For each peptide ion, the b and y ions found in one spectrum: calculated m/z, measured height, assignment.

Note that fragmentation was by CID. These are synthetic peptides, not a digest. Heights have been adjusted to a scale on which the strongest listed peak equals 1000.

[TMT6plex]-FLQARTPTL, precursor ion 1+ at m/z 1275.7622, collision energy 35
377.239;130 <b1>
490.323;280 <b2>
587.351;40 <y5>
618.381;700 <b3>
658.388;60 <y6>
689.418;470 <b4>
786.447;90 <y7>
845.519;1000 <b5>
899.531;100 <y8>
946.567;450 <b6>
1043.620;30 <b7>
1144.668;340 <b8>

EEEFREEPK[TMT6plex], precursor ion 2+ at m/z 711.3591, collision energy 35
259.092;20 <b2>
376.276;170 <y1>
388.135;30 <b3>
444.261;30 <y5^2+>
473.328;930 <y2>
475.199;20 <b7^2+>
517.795;1000 <y6^2+>
523.725;20 <b8^2+>
535.203;20 <b4>
582.317;640 <y7^2+>
602.371;110 <y3>
646.838;970 <y8^2+>
691.305;90 <b5>
731.414;150 <y4>
820.347;110 <b6>
887.515;10 <y5>
949.390;370 <b7>
1034.583;10 <y6>
1046.443;30 <b8>

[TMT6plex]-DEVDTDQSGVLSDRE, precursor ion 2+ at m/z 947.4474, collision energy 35
304.162;120 <y2>
345.197;140 <b1>
474.240;230 <b2>
506.221;40 <y4>
573.308;130 <b3>
619.305;60 <y5>
688.335;810 <b4>
718.373;30 <y6>
775.394;80 <y7>
789.383;60 <b5>
862.427;100 <y8>
873.921;170 <b14^2+>
904.410;1000 <b6>
990.485;740 <y9>
1032.468;90 <b7>
1105.512;70 <y10>
1119.500;50 <b8>
1176.522;80 <b9>
1206.560;660 <y11>
1275.590;140 <b10>
1321.587;130 <y12>
1388.674;80 <b11>
1420.655;110 <y13>
1475.706;10 <b12>
1549.698;100 <y14>
1590.733;170 <b13>

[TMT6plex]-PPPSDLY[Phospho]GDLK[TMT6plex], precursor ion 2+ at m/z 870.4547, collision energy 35
376.276;160 <y1>
489.360;1000 <y2>
604.387;30 <y3>
608.361;70 <b4>
610.294;10 <y8^2+>
658.820;30 <y9^2+>
661.408;60 <y4>
707.347;60 <y10^2+>
723.387;630 <b5>
836.472;110 <b6>
904.438;60 <y5>
1017.522;510 <y6>
1079.501;50 <b7>
1132.549;90 <y7>
1136.523;40 <b8>
1219.581;70 <y8>
1251.550;940 <b9>
1316.634;120 <y9>
1364.634;140 <b10>
1413.686;200 <y10>

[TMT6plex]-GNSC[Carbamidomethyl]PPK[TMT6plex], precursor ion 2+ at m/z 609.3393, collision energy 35
287.192;60 <b1>
365.710;10 <y4^2+>
376.276;390 <y1>
401.235;140 <b2>
409.226;10 <y5^2+>
473.328;190 <y2>
488.267;150 <b3>
570.381;1000 <y3>
648.297;650 <b4>
730.412;210 <y4>
745.350;40 <b5>
817.444;100 <y5>
842.403;10 <b6>
931.487;50 <y6>

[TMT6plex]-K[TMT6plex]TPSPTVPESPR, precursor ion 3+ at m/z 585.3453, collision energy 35
175.119;60 <y1>
272.172;60 <y2>
293.153;40 <y5^2+>
294.218;150 <b1^2+>
342.687;50 <y6^2+>
344.742;290 <b2^2+>
359.204;550 <y3>
393.211;20 <y7^2+>
436.784;590 <b4^2+>
441.738;30 <y8^2+>
485.254;30 <y9^2+>
488.246;40 <y4>
533.780;20 <y10^2+>
535.834;1000 <b6^2+>
585.299;250 <y5>
587.428;90 <b1>
633.895;30 <b8^2+>
684.367;230 <y6>
688.476;100 <b2>
698.416;740 <b9^2+>
741.932;160 <b10^2+>
785.529;100 <b3>
790.458;110 <b11^2+>
872.561;100 <b4>
882.468;360 <y8>
969.613;60 <b5>
1066.553;240 <y10>
1070.661;30 <b6>
1167.600;60 <y11>
1169.729;130 <b7>

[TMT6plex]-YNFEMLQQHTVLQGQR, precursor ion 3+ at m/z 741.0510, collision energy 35
301.174;20 <y5^2+>
303.178;20 <y2>
350.709;10 <y6^2+>
360.199;160 <y3>
393.234;40 <b1>
488.258;270 <y4>
507.276;80 <b2>
533.791;30 <y9^2+>
597.821;40 <y10^2+>
601.342;500 <y5>
654.345;180 <b3>
700.410;520 <y6>
719.883;430 <y12^2+>
761.372;440 <b10^2+>
783.387;680 <b4>
784.404;290 <y13^2+>
801.458;1000 <y7>
810.906;120 <b11^2+>
857.938;20 <y14^2+>
867.448;150 <b12^2+>
914.428;720 <b5>
931.477;310 <b13^2+>
938.517;600 <y8>
959.988;40 <b14^2+>
1024.017;120 <b15^2+>
1027.512;430 <b6>
1066.575;240 <y9>
1155.571;300 <b7>
1194.634;80 <y10>
1283.629;300 <b8>
1307.718;30 <y11>

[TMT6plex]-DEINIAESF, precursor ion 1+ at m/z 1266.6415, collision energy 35
474.240;200 <b2>
587.324;210 <b3>
701.367;760 <b4>
814.451;790 <b5>
885.488;630 <b6>
1014.531;1000 <b7>
1101.562;450 <b8>

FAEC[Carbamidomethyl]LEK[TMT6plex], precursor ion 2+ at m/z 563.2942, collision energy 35
219.113;80 <b2>
348.155;110 <b3>
376.276;720 <y1>
389.720;40 <y4^2+>
454.241;260 <y5^2+>
489.760;80 <y6^2+>
505.318;1000 <y2>
508.186;170 <b4>
618.402;310 <y3>
621.270;330 <b5>
750.313;300 <b6>
778.433;280 <y4>
907.476;80 <y5>

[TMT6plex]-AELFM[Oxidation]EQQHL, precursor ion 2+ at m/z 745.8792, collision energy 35
269.161;103 <y2>
430.250;77 <b2>
525.278;26 <y4>
543.334;103 <b3>
680.332;1000 <b9^2+>
690.402;179 <b4>
801.356;26 <y6>
837.438;103 <b5>
948.424;51 <y7>
966.480;128 <b6>
1061.508;51 <y8>
1094.539;179 <b7>
1222.598;436 <b8>

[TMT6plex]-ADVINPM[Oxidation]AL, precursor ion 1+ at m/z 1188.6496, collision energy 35
416.234;230 <b2>
447.227;30 <y4>
515.303;180 <b3>
561.270;10 <y5>
628.387;320 <b4>
742.430;1000 <b5>
839.482;60 <b6>
986.518;110 <b7>
1057.555;290 <b8>